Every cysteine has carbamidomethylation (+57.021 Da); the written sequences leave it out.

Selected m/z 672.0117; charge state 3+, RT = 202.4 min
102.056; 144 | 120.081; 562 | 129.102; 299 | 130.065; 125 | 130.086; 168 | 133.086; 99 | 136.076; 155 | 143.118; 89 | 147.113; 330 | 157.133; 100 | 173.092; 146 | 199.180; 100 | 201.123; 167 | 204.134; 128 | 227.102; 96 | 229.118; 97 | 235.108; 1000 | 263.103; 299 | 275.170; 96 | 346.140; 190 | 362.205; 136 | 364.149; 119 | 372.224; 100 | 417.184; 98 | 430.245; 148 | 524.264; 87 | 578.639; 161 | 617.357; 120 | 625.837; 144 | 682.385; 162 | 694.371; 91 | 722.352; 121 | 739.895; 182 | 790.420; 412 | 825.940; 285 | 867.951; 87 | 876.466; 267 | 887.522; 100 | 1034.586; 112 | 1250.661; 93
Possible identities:
  DFTATDLSEFAAKAALSAGK (99%)
Modifications: none; Formula: C89H140N22O31; Precursor mass error: +3.9 ppm; Matched intensity: 80%; Bonds covered: 13 of 19; Protein match: 3-ketoacyl-CoA thiolase, mitochondrial (ACAA2, P42765); Protein's organism: Homo sapiens; Stretches of unproven order: D1-F2, S8-E9, A11-K13, A14-L16
Matched peaks:
ion	m/z
Imm-E	102.056
Imm-F	120.081
y1-H2O	129.102
y1-NH3	130.086
y1	147.113
y4-NH3 2+	173.092
LS internal	201.123
y2	204.134
DL internal	229.118
a2	235.108
b2	263.103
y3	275.170
b3-H2O	346.140
y4	362.205
b3	364.149
b4-H2O	417.184
y7	617.357
y13 2+	625.837
y14 2+	682.385
y15 2+	739.895
y16 2+	790.420
y17 2+	825.940
y18-NH3 2+	867.951
y18 2+	876.466
y10	887.522
y11	1034.586
y13	1250.661

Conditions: Sample organism: Homo sapiens. Proteins were digested with trypsin. Fragmentation: HCD.